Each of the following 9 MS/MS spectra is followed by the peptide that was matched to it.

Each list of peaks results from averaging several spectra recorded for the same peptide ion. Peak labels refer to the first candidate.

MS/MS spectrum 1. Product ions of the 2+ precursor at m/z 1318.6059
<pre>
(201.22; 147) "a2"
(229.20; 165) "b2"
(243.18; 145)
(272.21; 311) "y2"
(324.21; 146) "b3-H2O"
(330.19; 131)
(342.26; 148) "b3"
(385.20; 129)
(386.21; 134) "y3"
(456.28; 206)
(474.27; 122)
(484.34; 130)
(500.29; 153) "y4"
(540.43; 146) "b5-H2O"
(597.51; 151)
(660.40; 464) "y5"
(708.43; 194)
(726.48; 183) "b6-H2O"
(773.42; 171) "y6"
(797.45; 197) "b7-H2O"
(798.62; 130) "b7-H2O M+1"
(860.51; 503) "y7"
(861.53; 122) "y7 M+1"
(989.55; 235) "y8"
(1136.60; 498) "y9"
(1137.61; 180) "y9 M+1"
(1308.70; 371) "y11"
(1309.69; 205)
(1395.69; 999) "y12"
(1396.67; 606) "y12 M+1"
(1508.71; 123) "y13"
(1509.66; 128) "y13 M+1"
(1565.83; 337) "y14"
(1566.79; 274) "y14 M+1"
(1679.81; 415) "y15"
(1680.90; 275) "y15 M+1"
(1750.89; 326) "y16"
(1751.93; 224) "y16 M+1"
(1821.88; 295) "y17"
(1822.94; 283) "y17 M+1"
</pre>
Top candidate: EVLESWAAANGISGDFESLC(cam)NNPR
Posterior probability: 99%
Mods: carbamidomethylation on C20 | Stretches of unproven order: E1-V2, E4-A7, G14-D15, P23-R24

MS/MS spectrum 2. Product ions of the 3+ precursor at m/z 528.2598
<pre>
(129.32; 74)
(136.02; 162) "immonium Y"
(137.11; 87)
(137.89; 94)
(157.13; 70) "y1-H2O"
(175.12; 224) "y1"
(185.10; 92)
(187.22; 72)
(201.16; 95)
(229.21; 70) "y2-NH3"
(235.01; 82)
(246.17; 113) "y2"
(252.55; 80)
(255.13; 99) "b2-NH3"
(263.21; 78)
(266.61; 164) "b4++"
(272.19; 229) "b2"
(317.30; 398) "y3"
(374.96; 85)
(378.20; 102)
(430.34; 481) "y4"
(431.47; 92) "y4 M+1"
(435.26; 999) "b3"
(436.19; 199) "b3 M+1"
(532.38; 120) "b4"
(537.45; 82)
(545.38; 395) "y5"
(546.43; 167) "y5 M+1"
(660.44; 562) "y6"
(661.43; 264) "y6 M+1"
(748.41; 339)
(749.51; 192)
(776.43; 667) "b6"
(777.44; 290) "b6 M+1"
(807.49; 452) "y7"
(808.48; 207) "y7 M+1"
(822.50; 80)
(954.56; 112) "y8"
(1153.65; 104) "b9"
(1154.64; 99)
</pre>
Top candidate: DRYPPFFDDIAAR
Posterior probability: 99%
Mods: none | Stretches of unproven order: D1-R2

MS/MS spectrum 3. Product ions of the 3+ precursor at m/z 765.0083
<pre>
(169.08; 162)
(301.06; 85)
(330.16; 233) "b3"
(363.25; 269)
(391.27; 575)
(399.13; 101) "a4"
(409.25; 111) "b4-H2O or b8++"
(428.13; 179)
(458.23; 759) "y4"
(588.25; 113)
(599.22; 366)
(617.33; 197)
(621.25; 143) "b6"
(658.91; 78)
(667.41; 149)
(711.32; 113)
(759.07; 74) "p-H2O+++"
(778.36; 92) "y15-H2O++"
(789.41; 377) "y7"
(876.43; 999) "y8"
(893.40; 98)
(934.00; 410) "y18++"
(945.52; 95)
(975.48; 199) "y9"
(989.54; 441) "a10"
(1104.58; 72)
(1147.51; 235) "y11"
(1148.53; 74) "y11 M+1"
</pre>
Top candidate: DVDPPPVPEAEGDVSSDEPGER
Posterior probability: 90%
Mods: none | Stretches of unproven order: D1-D3, V7-E11, G12-D13, S16-E18, P19-R22

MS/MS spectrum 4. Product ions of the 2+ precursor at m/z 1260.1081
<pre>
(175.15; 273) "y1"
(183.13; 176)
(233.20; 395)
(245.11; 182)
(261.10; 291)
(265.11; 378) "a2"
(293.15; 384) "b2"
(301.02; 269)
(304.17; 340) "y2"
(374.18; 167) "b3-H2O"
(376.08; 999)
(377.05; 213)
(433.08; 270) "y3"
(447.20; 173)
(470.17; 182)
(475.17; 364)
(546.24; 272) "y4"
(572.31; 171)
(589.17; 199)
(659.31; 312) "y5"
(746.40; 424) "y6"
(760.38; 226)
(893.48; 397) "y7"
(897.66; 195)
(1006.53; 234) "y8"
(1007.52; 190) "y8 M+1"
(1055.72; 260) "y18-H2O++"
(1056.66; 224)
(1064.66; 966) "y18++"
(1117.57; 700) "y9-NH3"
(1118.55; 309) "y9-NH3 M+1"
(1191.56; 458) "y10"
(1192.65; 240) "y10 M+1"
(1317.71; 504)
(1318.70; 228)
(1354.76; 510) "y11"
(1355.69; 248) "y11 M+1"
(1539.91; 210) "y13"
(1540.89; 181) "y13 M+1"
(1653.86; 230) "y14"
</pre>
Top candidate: EYVPYDVNGQYGQLFSIIEER
Posterior probability: 99%
Mods: none | Stretches of unproven order: E1-Y2, P4-V7, G9-Q10, G12-Q13

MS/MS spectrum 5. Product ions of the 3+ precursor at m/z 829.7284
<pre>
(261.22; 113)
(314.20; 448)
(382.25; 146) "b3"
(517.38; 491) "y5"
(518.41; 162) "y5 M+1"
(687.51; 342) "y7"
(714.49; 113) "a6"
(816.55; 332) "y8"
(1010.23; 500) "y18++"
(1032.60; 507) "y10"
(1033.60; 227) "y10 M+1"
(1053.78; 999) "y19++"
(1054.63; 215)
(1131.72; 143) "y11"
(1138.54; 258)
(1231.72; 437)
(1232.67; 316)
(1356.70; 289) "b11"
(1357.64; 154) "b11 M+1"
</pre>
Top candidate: AFYSC(cam)LVDREDVSEEAVAALDK
Posterior probability: 90%
Mods: carbamidomethylation on C5 | Stretches of unproven order: A1-Y3, C5-D11, S13-E14, A16-V17, A18-K22

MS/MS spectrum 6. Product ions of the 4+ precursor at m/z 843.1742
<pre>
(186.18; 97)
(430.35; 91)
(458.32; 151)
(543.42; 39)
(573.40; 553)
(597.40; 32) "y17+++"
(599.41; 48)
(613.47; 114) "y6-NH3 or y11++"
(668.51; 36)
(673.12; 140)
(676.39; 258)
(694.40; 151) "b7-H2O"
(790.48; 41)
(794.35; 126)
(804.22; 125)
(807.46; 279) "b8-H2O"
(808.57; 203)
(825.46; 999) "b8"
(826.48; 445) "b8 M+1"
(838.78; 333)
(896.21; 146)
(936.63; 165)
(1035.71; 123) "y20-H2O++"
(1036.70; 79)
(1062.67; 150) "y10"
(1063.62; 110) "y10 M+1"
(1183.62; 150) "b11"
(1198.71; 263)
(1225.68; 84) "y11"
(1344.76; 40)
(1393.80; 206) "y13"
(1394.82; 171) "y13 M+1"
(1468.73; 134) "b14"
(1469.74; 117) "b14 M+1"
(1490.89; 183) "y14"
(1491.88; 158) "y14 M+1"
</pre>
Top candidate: EPDPDTGIPFNVDAIIANPPAYGHTHVAEALK
Posterior probability: 90%
Mods: none | Stretches of unproven order: E1-I8, P9-N11, V12-A14, I16-N18, P20-A21, G23-K32

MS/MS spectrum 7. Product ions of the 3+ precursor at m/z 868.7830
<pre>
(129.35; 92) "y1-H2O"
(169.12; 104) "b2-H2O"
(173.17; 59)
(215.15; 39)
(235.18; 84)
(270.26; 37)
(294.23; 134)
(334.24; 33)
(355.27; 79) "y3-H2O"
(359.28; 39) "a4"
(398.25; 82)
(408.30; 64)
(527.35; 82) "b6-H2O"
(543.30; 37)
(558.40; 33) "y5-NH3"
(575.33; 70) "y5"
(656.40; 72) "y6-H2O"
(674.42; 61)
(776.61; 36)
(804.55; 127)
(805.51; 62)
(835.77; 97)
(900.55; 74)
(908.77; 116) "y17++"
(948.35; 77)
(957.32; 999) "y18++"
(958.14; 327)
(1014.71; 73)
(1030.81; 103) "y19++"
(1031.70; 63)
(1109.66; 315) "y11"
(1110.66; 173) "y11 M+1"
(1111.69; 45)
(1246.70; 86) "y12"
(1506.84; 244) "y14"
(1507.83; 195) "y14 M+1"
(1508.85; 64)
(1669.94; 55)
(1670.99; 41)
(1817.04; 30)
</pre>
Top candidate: EGSLSAFPPVIPYHPLPAGVSDEPK
Posterior probability: 90%
Mods: none | Stretches of unproven order: E1-A6, P9-I11, P12-Y13, P15-V20, S21-K25

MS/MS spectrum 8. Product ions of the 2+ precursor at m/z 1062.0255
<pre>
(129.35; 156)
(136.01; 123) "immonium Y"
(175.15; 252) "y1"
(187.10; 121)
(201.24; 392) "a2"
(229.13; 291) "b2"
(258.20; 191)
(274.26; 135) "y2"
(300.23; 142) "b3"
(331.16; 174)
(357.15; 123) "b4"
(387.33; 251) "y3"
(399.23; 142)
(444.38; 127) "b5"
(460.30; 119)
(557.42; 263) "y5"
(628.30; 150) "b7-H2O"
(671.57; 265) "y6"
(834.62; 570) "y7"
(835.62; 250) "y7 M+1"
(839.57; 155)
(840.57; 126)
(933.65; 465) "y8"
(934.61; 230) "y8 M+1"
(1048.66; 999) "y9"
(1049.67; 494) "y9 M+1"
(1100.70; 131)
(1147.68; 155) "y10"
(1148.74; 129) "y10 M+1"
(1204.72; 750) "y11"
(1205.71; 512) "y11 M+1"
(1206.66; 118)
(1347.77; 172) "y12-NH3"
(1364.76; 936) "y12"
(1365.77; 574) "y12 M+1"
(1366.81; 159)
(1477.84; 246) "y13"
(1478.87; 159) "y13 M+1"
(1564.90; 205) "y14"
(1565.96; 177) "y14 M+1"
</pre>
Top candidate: DLAGSDSLC(cam)GVDVYNGLLVR
Posterior probability: 99%
Mods: carbamidomethylation on C9 | Stretches of unproven order: D1-L2, G16-L17

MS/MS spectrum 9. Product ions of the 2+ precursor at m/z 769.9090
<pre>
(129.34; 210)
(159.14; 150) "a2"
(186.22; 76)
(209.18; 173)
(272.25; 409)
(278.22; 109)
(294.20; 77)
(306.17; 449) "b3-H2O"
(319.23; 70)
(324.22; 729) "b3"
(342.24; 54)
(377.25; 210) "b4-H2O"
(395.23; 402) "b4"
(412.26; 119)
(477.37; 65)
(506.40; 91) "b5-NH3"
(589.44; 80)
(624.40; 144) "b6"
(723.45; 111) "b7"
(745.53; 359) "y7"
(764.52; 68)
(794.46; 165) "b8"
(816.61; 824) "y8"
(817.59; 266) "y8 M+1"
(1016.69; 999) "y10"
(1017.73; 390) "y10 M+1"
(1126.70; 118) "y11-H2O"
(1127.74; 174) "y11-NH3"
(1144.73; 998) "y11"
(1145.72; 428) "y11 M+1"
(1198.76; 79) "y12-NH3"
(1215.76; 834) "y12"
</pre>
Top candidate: EGHAQTVAAALAMLR
Posterior probability: 90%
Mods: none | Stretches of unproven order: E1-H3, A9-R15

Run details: Sampled organism(s): Zea mays. Fragmentation = HCD. The fragment scans are low resolution (about ±0.5 m/z).